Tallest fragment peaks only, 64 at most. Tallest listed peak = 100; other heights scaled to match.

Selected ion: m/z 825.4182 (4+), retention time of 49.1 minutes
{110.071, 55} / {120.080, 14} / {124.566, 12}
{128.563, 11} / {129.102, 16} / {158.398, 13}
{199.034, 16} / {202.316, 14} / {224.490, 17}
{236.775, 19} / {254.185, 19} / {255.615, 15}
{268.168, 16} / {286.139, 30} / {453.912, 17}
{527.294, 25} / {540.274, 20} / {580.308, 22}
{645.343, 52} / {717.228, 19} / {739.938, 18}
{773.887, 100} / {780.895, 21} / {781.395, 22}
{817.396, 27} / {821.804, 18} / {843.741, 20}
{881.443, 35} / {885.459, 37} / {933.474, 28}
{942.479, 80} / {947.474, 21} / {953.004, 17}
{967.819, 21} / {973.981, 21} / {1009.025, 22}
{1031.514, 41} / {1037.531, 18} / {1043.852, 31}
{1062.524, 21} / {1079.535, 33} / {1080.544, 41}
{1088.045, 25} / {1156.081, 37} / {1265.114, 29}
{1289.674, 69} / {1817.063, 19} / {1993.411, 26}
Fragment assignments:
110.07	H immonium
120.08	F immonium
286.14	b3
527.29	y5
540.27	y10++
645.34	y12++
885.46	y8
942.48	y9
973.98	y17++
1062.52	y28+++
1079.54	y10
1080.54	y10 isotope
1156.08	y20++
1289.67	y12
Possible peptides:
1) IGDLM(ox)IITDHINFFPEHPLHGPNFPTGPR [good]
Modified residues: oxidation on M5; Elemental formula: C152H224N40O41S; Calculated mass: 3297.6393 Da; Mass error: +1.3 ppm; Matched intensity: 41%; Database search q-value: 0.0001; Precursor neutral mass: 3297.644 Da; Residues the ladder does not order: G2-D3, L4-D9, H10-N12, F13-H17, P18-L19, P22-F24, P25-R29

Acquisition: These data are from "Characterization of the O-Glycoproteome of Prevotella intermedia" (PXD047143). The sample originates from Prevotella intermedia ATCC 25611 = DSM 20706. The proteins underwent trypsin digestion. The instrument was Orbitrap Fusion Lumos.